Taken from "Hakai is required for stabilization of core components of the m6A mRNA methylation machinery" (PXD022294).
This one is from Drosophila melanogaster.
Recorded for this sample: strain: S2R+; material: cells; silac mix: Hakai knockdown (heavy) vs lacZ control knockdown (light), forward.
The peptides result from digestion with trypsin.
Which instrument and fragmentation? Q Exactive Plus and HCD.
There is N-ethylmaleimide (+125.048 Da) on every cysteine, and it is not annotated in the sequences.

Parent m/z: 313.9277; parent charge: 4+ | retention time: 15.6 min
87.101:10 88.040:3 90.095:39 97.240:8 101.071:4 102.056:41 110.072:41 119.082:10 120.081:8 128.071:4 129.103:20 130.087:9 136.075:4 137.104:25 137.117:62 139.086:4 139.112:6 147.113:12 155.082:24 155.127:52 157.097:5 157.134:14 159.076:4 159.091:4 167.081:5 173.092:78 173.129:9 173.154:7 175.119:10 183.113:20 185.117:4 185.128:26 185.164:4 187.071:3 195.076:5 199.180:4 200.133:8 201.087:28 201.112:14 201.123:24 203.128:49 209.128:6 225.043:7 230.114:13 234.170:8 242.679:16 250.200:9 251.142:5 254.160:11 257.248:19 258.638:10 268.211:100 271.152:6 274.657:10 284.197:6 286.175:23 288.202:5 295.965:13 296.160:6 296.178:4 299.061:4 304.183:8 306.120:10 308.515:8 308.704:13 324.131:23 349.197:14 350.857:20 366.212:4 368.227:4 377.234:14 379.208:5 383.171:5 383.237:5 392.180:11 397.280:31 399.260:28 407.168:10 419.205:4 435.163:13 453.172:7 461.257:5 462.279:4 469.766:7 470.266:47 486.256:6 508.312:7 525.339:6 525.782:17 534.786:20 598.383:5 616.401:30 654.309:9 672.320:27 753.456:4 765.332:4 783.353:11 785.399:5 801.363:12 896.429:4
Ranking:
#1 IAEGEHPK(+8.01)DIK(+8.01) [almost certain]
Chemical formula: C42[13C]12H89N11[15N]4O18
Calculated mass: 1251.6794 Da
Error: +1.8 ppm
Intensity explained: 41%
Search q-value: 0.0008
Measured neutral mass: 1251.682 Da
Assigned peaks: 88.040 = immonium D; 102.056 = immonium E; 110.072 = immonium H; 137.117 = y1-H2O; 155.127 = y1; 157.134 = a2; 185.128 = b2; 250.200 = y2-H2O; 268.211 = y2; 286.175 = a3; 296.160 = b3-H2O; 306.120 = internal GEH-H2O; 308.704 = y5++; 324.131 = internal GEH; 349.197 = internal PK(+8.01)D; 366.212 = y3-NH3; 368.227 = y6-H2O++; 377.234 = y6++; 383.237 = y3; 453.172 = internal EGEH; 461.257 = y8-H2O++; 462.279 = internal PK(+8.01)DI; 470.266 = y8++; 486.256 = internal HPK(+8.01)D; 525.782 = y9-H2O++; 534.786 = y9++; 616.401 = y5; 753.456 = y6